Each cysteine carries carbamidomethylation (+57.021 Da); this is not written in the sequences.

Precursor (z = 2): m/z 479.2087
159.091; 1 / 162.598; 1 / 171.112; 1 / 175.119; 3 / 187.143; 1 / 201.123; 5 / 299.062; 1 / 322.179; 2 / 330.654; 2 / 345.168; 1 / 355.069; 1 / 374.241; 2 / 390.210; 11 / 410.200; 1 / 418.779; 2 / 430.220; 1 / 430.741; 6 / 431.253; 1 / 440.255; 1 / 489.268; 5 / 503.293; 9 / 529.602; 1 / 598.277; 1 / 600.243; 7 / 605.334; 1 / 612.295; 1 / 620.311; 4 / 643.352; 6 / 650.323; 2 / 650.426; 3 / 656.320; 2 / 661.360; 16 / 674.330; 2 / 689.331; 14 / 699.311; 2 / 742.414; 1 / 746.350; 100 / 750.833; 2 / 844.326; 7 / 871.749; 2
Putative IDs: {"IGS[+79.9663]MDNIK": "confident"}
Chemical formula: C36H65N10O16PS
Calculated monoisotopic mass: 956.4038 Da
Explained intensity: 61%
Protein: Microtubule-associated protein (mapta, A0A6P6L622)
Location: 605-612
Measured neutral mass: 956.403 Da
Stretches of unproven order: N6-K8
Marked peaks:
  171.112 b2
  345.168 y6-H3PO4^2
  374.241 y3
  430.220 precursor-H3PO4^2
  489.268 y4
  600.243 b6-H3PO4
  620.311 y5
  689.331 y6-H3PO4
  746.350 y7-H3PO4
  844.326 y7

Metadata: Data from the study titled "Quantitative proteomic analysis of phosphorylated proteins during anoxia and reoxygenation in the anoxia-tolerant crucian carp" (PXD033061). Species: Carassius carassius. The sample: material: brain; extract: phosphopeptides (TiO2 enrichment). Digestion enzyme: trypsin. Acquired on Q Exactive.